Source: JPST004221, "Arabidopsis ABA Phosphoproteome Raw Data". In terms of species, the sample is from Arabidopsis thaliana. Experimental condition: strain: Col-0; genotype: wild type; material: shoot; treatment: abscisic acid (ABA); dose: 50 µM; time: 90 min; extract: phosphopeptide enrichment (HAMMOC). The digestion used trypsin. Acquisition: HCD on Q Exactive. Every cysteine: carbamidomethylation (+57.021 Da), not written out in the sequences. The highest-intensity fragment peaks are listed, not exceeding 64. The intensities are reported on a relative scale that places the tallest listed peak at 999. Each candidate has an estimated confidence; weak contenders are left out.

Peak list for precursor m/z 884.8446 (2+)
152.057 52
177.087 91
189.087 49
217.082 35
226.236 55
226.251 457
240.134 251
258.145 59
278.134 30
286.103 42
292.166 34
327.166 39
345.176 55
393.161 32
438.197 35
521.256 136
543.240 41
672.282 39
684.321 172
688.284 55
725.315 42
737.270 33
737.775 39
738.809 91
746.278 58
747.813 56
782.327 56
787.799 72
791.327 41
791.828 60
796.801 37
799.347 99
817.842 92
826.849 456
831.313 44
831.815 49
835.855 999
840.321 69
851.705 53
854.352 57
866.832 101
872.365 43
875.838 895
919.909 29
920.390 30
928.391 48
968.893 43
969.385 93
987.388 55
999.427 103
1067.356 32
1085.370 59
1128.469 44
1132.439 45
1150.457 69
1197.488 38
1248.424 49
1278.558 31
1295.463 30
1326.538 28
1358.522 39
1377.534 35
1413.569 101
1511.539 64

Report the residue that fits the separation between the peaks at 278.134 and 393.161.
Gap: 115.027 | Match: aspartate (D) | Residue mass: 115.027

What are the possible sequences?
EKSES[Phospho]EAEDYKDTSA, probable

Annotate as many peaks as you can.
177.087 [y2+]; 189.087 [internal TS]; 217.082 [internal SE]; 240.134 [b2-H2O+]; 258.145 [b2+]; 278.134 [y3+]; 292.166 [internal YK]; 327.166 [b3-H2O+]; 345.176 [b3+]; 393.161 [y4+]; 521.256 [y5+]; 543.240 [b5-H3PO4+]; 672.282 [b6-H3PO4+]; 684.321 [y6+]; 737.270 [b12-H2O++]; 737.775 [b12-NH3++]; 746.278 [b12++]; 747.813 [b13-H3PO4++]; 782.327 [y7-NH3+]; 787.799 [b13-H2O++]; 791.327 [b14-H3PO4++]; 791.828 [b14-H3PO4++ iso1]; 796.801 [b13++]; 799.347 [y7+]; 831.313 [b14-H2O++]; 831.815 [b14-NH3++]; 835.855 [precursor-H3PO4++]; 840.321 [b14++]; 872.365 [b8-H3PO4+]; 875.838 [precursor-H2O++]; 928.391 [y8+]; 987.388 [b9-H3PO4+]; 999.427 [y9+]; 1067.356 [b9-H2O+]; 1085.370 [b9+]; 1128.469 [y10+]; 1150.457 [b10-H3PO4+]; 1197.488 [y11-H3PO4+]; 1248.424 [b10+]; 1278.558 [b11-H3PO4+]; 1295.463 [y11+]; 1326.538 [y12-H3PO4+]; 1358.522 [b11-H2O+]; 1413.569 [y13-H3PO4+]; 1511.539 [y13+]

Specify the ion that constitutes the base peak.
At m/z 835.855: precursor-H3PO4++, corresponding to the whole peptide after loss of phosphoric acid.

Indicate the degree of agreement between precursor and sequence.
Since the calculated m/z is 884.8435, the error works out to +1.3 ppm.

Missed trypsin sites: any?
2 missed: after K2 and K11.

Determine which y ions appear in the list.
y2, y3, y4, y5, y6, y7, y8, y9, y10, y11 and y13.